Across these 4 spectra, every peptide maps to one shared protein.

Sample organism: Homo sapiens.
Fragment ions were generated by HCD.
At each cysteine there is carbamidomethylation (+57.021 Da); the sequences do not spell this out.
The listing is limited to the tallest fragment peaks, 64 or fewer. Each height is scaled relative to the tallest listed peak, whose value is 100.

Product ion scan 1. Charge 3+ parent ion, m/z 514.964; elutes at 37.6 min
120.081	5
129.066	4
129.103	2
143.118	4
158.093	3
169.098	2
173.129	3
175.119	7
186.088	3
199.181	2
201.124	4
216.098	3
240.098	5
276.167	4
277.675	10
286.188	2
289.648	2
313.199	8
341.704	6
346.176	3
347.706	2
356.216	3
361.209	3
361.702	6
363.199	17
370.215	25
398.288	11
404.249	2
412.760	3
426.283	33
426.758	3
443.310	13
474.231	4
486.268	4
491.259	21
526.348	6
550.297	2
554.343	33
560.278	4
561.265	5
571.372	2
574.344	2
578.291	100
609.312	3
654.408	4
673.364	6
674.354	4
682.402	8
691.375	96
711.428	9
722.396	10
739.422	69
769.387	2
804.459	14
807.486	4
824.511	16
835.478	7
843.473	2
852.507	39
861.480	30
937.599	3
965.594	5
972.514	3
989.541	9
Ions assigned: y5 = 578.291; y6 = 691.375; b7 = 739.422; b8 = 852.507; b5 = 554.343; b4 = 426.283; y8 = 861.480; b7^2 = 370.215; y4 = 491.259; y3 = 363.199; a8 = 824.511; y7 = 804.459; a4 = 398.288; b7-NH3 = 722.396; b5^2 = 277.675; y9 = 989.541; a7 = 711.428; b6 = 682.402; b3 = 313.199; b8-NH3 = 835.478; y1 = 175.119; y6-H2O = 673.364; b6^2 = 341.704; b7-NH3^2 = 361.702; a5 = 526.348; b9 = 965.594; y5-NH3 = 561.265; y4-NH3 = 474.231; y5-H2O = 560.278; internal-LS = 201.124; y6-NH3 = 674.354; a6 = 654.408; y9-H2O^2 = 486.268; y2 = 276.167; b7-H2O^2 = 361.209; internal-SQ = 216.098; internal-QG = 186.088; y3-NH3 = 346.176; y1-NH3 = 158.093; b8^2 = 426.758; internal-LS-CO = 173.129; a9 = 937.599; y9-NH3 = 972.514; y8-H2O = 843.473; y10-H2O^2 = 550.297; y5^2 = 289.648
Best match: RVGIQQGLLSQSTR, probability 0.99

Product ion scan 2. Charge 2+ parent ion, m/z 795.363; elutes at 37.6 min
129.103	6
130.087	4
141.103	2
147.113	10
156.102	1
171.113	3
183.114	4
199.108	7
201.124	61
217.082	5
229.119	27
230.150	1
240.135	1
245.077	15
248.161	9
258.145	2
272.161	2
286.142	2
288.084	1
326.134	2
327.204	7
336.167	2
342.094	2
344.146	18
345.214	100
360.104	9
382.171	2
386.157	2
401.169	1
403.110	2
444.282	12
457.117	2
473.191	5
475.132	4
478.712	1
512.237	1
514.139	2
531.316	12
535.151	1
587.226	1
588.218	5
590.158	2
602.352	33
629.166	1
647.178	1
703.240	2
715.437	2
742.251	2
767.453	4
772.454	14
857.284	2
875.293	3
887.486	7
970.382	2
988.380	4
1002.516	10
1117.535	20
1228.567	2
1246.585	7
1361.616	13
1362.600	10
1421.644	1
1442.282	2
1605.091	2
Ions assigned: y3 = 345.214; a2 = 201.124; y6 = 602.352; b2 = 229.119; y11 = 1117.535; b3 = 344.146; internal-DE = 245.077; y8 = 772.454; y13 = 1361.616; y5 = 531.316; y4 = 444.282; y1 = 147.113; y10 = 1002.516; internal-DED = 360.104; y2 = 248.161; internal-PT = 199.108; y12 = 1246.585; y9 = 887.486; y3-H2O = 327.204; y1-H2O = 129.103; b4 = 473.191; internal-DE-CO = 217.082; b5 = 588.218; y1-NH3 = 130.087; b9 = 988.380; internal-DEDD = 475.132; b8 = 875.293; internal-GI = 171.113; b8-H2O = 857.284; y12-H2O = 1228.567; internal-DDDG = 403.110; internal-DED-H2O = 342.094; b6 = 703.240; y7 = 715.437; b3-H2O = 326.134; internal-DGI = 286.142; internal-ASV = 258.145; internal-IAS = 272.161; internal-ASV-H2O = 240.135; internal-DDGI = 401.169; y2-H2O = 230.150; internal-DDG = 288.084
Best match: DLDEDDDGIASVPTK, probability 0.99

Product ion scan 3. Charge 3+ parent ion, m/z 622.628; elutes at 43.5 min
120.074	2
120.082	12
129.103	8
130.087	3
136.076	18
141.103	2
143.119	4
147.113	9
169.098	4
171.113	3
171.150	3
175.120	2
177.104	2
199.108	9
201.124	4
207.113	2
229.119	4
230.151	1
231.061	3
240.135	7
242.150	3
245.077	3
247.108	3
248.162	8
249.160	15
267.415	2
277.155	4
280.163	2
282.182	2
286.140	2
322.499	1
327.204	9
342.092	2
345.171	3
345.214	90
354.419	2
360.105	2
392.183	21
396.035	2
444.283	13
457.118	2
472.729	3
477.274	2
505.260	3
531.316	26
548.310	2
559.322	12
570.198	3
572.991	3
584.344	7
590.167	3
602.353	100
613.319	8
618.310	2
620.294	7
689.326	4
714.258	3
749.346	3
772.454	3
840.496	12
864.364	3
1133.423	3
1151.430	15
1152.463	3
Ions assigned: y6 = 602.353; y3 = 345.214; y5 = 531.316; b3 = 392.183; Imm-Y = 136.076; b10 = 1151.430; a2 = 249.160; y4 = 444.283; y1 = 147.113; internal-PT = 199.108; y3-H2O = 327.204; y2 = 248.162; y1-H2O = 129.103; b5 = 620.294; y6-H2O = 584.344; internal-DL-CO = 201.124; b2 = 277.155; internal-GI-CO = 143.119; internal-DL = 229.119; b10-H2O = 1133.423; internal-GI = 171.113; y1-NH3 = 130.087; y8 = 772.454; b7 = 864.364; internal-DE = 245.077; internal-DD = 231.061; internal-GIA = 242.150; internal-DGI = 286.140; internal-DED = 360.105; internal-DED-H2O = 342.092; y2-H2O = 230.151
Best match: LYDLDEDDDGIASVPTK, probability 0.99

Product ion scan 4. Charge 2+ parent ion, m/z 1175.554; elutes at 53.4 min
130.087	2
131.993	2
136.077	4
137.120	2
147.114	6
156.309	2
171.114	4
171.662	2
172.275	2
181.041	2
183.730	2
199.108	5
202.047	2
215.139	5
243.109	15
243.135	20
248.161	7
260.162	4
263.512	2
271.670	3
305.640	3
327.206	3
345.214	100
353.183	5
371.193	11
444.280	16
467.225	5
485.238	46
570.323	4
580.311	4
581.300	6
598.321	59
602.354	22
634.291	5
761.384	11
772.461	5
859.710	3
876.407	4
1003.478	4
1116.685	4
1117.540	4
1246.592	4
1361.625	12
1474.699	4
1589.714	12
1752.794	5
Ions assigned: y3 = 345.214; b5 = 598.321; b4 = 485.238; y6 = 602.354; y4 = 444.280; internal-QN = 243.109; y13 = 1361.625; y15 = 1589.714; b6 = 761.384; y2 = 248.161; b5-NH3 = 581.300; y1 = 147.114; y16 = 1752.794; y8 = 772.461; internal-PT = 199.108; y11 = 1117.540; y12 = 1246.592; b5-H2O = 580.311; b7 = 876.407; y14 = 1474.699; internal-GI = 171.114; Imm-Y = 136.077; y3-H2O = 327.206; y1-NH3 = 130.087
Best match: (+43.01)-AKQNLYDLDEDDDGIASVPTK, probability 0.95

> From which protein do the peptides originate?
Polymerase delta-interacting protein 3 (POLDIP3, Q9BY77).

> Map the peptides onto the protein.
RVGIQQGLLSQSTR (33-46), AKQNLYDLDEDDDGIASVPTK (177-197), LYDLDEDDDGIASVPTK (181-197), DLDEDDDGIASVPTK (183-197).

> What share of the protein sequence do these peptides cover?
The peptides cover 35 of the 421 residues, i.e. 8%.